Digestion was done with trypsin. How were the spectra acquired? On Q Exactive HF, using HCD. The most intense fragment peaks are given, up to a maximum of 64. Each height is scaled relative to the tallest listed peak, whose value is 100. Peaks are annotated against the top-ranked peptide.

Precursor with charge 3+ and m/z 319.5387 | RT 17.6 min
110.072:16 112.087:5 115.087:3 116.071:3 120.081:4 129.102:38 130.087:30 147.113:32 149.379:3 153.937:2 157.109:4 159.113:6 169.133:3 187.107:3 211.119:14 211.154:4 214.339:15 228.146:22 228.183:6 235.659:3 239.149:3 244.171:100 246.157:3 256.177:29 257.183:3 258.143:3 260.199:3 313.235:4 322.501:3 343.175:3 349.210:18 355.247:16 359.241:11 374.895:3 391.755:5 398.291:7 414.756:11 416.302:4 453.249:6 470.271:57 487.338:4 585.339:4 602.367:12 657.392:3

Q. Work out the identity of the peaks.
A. 147.113 y1 | 260.199 y2 | 416.302 y3 | 487.338 y4 | 244.171 y4++ | 602.367 y5 | 256.177 b2 | 355.247 b3 | 470.271 b4 | 349.210 b6++ | 129.102 y1-H2O | 130.087 y1-NH3 | 398.291 y3-H2O | 235.659 y4-NH3++ | 585.339 y5-NH3 | 391.755 y7-H2O++ | 239.149 b2-NH3 | 120.081 b2-NH3++ | 453.249 b4-NH3 | 228.183 a2 | 228.146 internal AR | 343.175 internal DAR | 112.087 imm(R-NH3)

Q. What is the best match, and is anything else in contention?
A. RVVDARLK
Assignment confidence: confident

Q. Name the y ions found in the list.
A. y1, y2, y3, y4 and y5.

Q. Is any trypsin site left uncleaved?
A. 2; cleavage was missed after R1 and R6.

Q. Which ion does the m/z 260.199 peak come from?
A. The peak at m/z 260.199 is assigned to y2, which represents the last 2 residues (LK), charge 1+.

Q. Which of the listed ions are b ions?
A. b2, b3, b4 and b6.